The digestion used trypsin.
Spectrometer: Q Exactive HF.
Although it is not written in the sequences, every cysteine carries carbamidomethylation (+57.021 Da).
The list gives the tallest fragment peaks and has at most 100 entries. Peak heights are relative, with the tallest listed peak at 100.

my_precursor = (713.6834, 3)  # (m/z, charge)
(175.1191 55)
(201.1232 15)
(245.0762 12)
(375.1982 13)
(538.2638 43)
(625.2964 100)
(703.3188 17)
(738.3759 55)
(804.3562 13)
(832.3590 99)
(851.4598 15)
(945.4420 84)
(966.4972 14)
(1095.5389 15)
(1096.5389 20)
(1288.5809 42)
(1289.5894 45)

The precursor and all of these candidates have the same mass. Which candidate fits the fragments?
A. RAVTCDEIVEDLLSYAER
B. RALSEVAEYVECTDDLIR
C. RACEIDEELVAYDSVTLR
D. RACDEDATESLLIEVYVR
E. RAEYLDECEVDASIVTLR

Select A (RAVTCDEIVEDLLSYAER).

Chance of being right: 0.99
Explained peaks: 175.1191 is y1 | 375.1982 is y3 | 538.2638 is y4 | 625.2964 is y5 | 738.3759 is y6 | 851.4598 is y7 | 966.4972 is y8 | 1095.5389 is y9 | 703.3188 is b6 | 832.3590 is b7 | 945.4420 is b8 | 1288.5809 is b11 | 201.1232 is int. VT | 245.0762 is int. DE | 1096.5389 is y9 13C | 1289.5894 is b11 13C